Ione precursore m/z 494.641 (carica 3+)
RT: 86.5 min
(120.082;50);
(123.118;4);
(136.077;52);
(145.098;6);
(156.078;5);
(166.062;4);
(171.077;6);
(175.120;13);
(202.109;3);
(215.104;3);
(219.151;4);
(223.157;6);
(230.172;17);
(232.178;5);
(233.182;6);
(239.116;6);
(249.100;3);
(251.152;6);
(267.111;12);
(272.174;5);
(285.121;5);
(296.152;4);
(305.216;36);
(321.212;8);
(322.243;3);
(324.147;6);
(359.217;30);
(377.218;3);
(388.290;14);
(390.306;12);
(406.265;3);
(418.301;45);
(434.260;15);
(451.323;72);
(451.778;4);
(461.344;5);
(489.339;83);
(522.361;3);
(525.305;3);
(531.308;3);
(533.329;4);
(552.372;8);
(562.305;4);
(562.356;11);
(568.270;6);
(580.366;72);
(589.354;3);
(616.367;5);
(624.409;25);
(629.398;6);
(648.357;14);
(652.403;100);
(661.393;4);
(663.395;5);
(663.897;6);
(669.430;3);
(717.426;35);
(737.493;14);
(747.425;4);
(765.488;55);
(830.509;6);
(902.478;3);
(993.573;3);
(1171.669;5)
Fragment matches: 136.077 imm(Y), 223.157 internal LH-CO, 239.116 internal HE-CO, 249.100 internal HE-H2O, 251.152 internal LH, 267.111 internal HE, 305.216 intact tag, 359.217 y3^2, 390.306 a1, 418.301 b1, 451.323 y1, 451.778 b5^2, 461.344 a2, 489.339 b2, 562.356 y2-H2O, 580.366 y2, 624.409 a3, 652.403 b3, 717.426 y3, 737.493 a4, 765.488 b4, 830.509 y4, 993.573 y5
Candidate sequences:
* [+304.2071]-LAYLHEK[+304.2071] | 0.50
* [+304.2071]-LAYIHEK[+304.2071] | 0.50
Observed mass: 1480.901 Da

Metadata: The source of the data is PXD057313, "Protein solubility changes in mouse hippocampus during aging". The specimen is from Mus musculus. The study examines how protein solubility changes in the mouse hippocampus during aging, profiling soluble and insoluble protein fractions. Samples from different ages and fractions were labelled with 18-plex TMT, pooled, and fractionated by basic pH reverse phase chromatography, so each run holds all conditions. Recorded for this sample: run type: fraction series; material: hippocampus; fraction: 11. Enzyme: trypsin. The measurements used Orbitrap Exploris 480 as the mass spectrometer and HCD for fragmentation.